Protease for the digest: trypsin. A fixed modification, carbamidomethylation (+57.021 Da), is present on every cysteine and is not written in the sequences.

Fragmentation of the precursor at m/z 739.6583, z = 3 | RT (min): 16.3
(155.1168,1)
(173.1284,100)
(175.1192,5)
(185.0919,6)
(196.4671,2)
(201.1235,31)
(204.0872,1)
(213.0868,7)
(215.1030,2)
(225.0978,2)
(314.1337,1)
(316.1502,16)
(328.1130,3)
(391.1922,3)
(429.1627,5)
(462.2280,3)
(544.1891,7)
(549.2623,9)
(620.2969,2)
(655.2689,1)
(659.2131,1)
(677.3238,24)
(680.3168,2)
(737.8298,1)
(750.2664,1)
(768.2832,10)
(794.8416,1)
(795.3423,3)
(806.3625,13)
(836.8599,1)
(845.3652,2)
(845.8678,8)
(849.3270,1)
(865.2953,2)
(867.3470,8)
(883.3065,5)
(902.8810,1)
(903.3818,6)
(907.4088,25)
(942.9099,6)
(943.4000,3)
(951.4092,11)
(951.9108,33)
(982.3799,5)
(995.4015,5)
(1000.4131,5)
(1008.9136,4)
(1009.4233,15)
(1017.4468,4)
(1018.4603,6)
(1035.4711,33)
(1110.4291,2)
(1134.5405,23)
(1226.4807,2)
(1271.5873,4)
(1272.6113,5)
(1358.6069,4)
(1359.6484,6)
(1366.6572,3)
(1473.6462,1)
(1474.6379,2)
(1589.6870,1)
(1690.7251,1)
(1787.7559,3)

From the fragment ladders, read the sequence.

Charge 3+ and m/z 739.6583 put the neutral mass of the precursor at 2215.953 Da.

y series, reading in from the C-terminus, initial value water plus a proton (19.018):
y1 175.1192: +156.1014 = R
y3 391.1922: +216.0730 = possibly D + T, or E + S
y4 462.2280: +71.0358 = A
y5 549.2623: +87.0343 = S
y6 620.2969: +71.0346 = A
y7 677.3238: +57.0269 = G
y8 806.3625: +129.0387 = E
y9 907.4088: +101.0463 = T
y10 1035.4711: +128.0623 = Q
y11 1134.5405: +99.0694 = V
y12 1271.5873: +137.0468 = H
y13 1358.6069: +87.0196 = S
y14 1473.6462: +115.0393 = D
From the last y ion up to MH+: 743.31 = unidentified residues

b series | from N-terminus | start H+ (1.007):
b2 201.1235: +200.1162 = possibly L/I + S, or T + V
b3 316.1502: +115.0267 = D

From b 316.1502, y 1473.6462 and the neutral mass: 428.17 = unidentified residues

Combined: [200.1162 Da]D[428.17 Da]DSHVQTEGASA[216.0730 Da]R. These steps give only the mass of each gap.

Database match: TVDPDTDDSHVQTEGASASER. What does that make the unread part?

200.1162 = TV (calculated 200.116)
428.17 = PDTD (calculated 428.154)
216.0730 = SE (calculated 216.075)
Peptide mass: 2215.947 Da (calculated).

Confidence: near certain, 99%
Explained peaks: y1+ +R (175.1192); y3+ +SE (391.1922); y4+ +A (462.2280); y5+ +S (549.2623); y6+ +A (620.2969); y7+ +G (677.3238); y8+ +E (806.3625); y9+ +T (907.4088); y10+ +Q (1035.4711); y11+ +V (1134.5405); y12+ +H (1271.5873); y13+ +S (1358.6069); y14+ +D (1473.6462); y15++ +D (794.8416); y16++ +T (845.3652); y17++ +D (902.8810); y18++ +P (951.4092); y19++ +D (1008.9136); b2+ +TV (201.1235); b3+ +D (316.1502); y10-H2O+ (1017.4468); y10-NH3+ (1018.4603); y16-NH3++ (836.8599); y17-NH3+ (1787.7559); y18-NH3++ (942.9099); y19-NH3++ (1000.4131); a2+ (173.1284); internal DP-CO (185.0919); internal DP (213.0868); internal VD (215.1030); internal SH (225.0978); internal PDT (314.1337); internal DPD (328.1130); internal DPDT (429.1627); internal PDTDD (544.1891); y14+ M+1 (1474.6379)